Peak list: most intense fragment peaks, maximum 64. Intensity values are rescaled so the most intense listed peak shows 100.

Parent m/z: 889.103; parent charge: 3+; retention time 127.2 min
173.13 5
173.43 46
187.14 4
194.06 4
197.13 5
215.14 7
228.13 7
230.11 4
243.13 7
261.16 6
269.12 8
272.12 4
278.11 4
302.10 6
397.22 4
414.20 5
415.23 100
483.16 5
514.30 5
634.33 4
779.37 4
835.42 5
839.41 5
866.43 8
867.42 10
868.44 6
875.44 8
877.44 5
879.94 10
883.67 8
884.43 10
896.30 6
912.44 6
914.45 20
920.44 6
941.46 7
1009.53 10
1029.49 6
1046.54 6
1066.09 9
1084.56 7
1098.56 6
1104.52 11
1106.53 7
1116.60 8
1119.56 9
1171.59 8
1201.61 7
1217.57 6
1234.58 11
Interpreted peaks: 261.16 is y2, 415.23 is y4, 514.30 is y5, 914.45 is y9, 1084.56 is y11, 1171.59 is y12, 243.13 is b2, 884.43 is b8, 941.46 is b9, 1104.52 is b10, 397.22 is y4-H2O, 839.41 is y8-H2O, 1009.53 is y10-H2O, 866.43 is b8-H2O, 867.42 is b8-NH3, 215.14 is a2, 197.13 is internal-VP, 228.13 is internal-NI, 269.12 is internal-PGN, 278.11 is internal-NY, 302.10 is internal-GDE, 414.20 is internal-ENIG
Best hit: ELIGDENIGYINYSGLGEDVVPGNK
Match confidence: 90%
Formula: C117H181N29O42
Explained intensity: 55%
Organism: Enterocloster hominis
Neutral mass: 2664.287 Da
Residues the ladder does not order: E1-L2, I3-I8, I11-Y13, G15-L16, G17-V20, P22-G23, N24-K25

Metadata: Recorded for this sample: material: cell lysate; treatment: vehicle (DMSO); time: 4 h. The peptides result from digestion with trypsin. The instrument in this experiment was Orbitrap Fusion.